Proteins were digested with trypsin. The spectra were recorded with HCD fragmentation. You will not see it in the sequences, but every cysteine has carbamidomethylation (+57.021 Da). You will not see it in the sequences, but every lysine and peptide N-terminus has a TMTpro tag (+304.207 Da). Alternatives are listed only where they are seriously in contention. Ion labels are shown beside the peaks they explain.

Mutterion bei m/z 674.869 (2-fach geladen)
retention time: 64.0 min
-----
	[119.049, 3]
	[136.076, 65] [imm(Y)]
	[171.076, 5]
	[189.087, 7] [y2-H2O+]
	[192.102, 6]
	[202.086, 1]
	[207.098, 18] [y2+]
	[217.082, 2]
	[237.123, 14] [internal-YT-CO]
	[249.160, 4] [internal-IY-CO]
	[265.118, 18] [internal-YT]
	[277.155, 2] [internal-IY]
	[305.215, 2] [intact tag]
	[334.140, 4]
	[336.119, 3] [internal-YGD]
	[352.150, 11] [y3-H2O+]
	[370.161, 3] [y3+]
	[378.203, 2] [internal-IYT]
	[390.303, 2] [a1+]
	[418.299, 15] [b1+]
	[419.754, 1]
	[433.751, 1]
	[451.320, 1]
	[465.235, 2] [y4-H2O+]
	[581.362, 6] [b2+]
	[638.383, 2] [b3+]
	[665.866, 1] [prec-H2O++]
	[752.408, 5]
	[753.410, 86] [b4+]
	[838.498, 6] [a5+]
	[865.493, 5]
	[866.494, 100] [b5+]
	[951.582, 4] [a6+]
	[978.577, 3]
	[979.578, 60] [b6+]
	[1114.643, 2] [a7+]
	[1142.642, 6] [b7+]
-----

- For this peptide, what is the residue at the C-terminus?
  It is serine (S).

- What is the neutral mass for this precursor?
  1347.723 Da, calculated as (m/z − 1.00728) × 2.

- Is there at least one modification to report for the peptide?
  Nope.

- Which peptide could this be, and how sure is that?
  IYGDIIYTS, confident, 99%

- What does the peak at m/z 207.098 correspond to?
  m/z 207.098 is y2+: the last 2 residues (TS), charge 1+.

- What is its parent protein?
  Succinate-semialdehyde dehydrogenase, mitochondrial (Aldh5a1, Q8BWF0), residues 162 to 170.

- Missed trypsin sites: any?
  No site was missed.

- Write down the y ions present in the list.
  y2 and y3.